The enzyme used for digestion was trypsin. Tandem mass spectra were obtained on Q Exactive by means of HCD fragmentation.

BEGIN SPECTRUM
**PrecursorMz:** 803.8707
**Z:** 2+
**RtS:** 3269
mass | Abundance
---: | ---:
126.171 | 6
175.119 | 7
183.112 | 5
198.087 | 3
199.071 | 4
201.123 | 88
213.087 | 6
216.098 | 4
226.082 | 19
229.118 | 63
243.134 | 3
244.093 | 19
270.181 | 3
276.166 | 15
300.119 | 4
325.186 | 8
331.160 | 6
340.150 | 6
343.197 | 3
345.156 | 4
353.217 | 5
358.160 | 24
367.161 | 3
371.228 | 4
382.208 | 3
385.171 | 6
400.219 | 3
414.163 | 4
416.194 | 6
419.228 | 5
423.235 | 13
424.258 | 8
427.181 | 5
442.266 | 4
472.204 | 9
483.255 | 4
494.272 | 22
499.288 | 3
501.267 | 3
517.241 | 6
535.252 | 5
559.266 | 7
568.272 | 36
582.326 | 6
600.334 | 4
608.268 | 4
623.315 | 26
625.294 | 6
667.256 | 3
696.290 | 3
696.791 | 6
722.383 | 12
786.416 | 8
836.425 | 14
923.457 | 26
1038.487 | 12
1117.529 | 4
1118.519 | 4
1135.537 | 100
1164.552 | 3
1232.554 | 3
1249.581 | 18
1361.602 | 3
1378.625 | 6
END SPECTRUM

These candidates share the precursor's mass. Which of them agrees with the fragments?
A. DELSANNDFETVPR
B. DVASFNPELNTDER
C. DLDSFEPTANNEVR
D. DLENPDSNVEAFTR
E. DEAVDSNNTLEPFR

D = DLENPDSNVEAFTR. Count of matched b and y ions: 4 for A, 1 for B, 3 for C, 17 for D and 1 for E.

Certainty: confident, 99%
Peak annotations: {"175.119": "y_1", "276.166": "y_2", "423.235": "y_3", "494.272": "y_4", "623.315": "y_5", "722.383": "y_6", "836.425": "y_7", "923.457": "y_8", "1038.487": "y_9", "1135.537": "y_10", "568.272": "y_10(2+)", "1249.581": "y_11", "625.294": "y_11(2+)", "1378.625": "y_12", "229.118": "b_2", "358.160": "b_3", "472.204": "b_4", "1117.529": "y_10-18", "1118.519": "y_10-17", "559.266": "y_10-18(2+)", "1232.554": "y_11-17", "1361.602": "y_12-17", "340.150": "b_3-18", "667.256": "b_6-17", "201.123": "a_2", "213.087": "int(PD)", "216.098": "int(EN-28)", "226.082": "int(EN-18)", "243.134": "int(LE)", "244.093": "int(EN)", "300.119": "int(PDS)", "414.163": "int(NPDS)"}